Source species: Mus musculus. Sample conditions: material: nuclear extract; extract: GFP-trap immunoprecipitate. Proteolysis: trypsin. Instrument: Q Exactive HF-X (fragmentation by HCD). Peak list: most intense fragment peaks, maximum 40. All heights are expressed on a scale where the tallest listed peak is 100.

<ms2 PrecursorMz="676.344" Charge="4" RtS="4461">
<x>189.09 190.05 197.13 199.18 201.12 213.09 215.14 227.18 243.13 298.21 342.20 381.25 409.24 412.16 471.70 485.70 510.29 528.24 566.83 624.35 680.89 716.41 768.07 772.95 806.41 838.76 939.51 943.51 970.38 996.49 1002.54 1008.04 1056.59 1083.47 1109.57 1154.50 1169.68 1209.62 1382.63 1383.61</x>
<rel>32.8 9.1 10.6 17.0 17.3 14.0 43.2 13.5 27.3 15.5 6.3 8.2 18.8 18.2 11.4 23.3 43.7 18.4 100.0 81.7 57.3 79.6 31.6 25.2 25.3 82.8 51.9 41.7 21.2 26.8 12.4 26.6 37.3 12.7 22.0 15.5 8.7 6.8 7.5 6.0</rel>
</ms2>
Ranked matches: {"STPDGTEHGEFLALDLGGTNFRVLR": 0.90}
Modifications: none
Calculated monoisotopic mass: 2701.3460 Da
Explained intensity: 61%
Backbone bonds with an ion: 11 of 24
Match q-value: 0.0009
Protein: Hexokinase-2 (Hk2, O08528)
Protein positions: 70-94
Protein's organism: Mus musculus
Observed mass: 2701.347 Da
Order not fixed by the main ion series: S1-T2, G5-E7, G9-F11, G17-R25
Assignments:
- 510.29: y9++
- 566.83: y10++
- 624.35: y11++
- 680.89: y12++
- 716.41: y13++
- 772.95: y14++
- 939.51: y17++
- 1008.04: y18++
- 768.07: y21+++
- 806.41: y22+++
- 838.76: y23+++
- 189.09: b2+
- 1002.54: y9-NH3+
- 213.09: int(PD)
- 298.21: int(LAL)
- 342.20: int(LDL)